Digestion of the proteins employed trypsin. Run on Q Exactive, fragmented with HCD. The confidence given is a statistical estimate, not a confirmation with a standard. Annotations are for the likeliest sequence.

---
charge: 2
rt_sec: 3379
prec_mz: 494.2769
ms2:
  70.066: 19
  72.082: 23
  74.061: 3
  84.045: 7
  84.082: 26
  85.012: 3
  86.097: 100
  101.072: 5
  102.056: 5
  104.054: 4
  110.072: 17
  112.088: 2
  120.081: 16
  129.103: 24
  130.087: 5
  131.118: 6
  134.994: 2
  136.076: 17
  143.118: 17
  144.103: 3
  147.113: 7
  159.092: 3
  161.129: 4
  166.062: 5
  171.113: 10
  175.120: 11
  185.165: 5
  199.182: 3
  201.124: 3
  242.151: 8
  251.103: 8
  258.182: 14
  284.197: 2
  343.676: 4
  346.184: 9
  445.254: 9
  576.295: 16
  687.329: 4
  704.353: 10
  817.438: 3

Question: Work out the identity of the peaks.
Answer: 86.097 [Imm-L/I], 72.082 [Imm-V], 143.118 [a2+], 576.295 [y5+], 175.120 [y1+], 171.113 [b2+], 704.353 [y6+], 346.184 [y3+], 445.254 [y4+], 242.151 [int. LQ], 84.045 [Imm-Q-NH3], 101.072 [Imm-Q], 687.329 [y6-NH3+], 104.054 [Imm-M], 817.438 [y7+], 284.197 [b3+], 112.088 [Imm-R-NH3]

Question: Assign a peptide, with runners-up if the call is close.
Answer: GLLQMVGNR
Probability correct: 0.99

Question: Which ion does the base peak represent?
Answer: m/z 86.097 is identified as Imm-L/I, representing the immonium ion of leucine or isoleucine.

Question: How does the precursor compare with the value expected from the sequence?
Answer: We calculate m/z 494.2738, so the error is +6.2 ppm.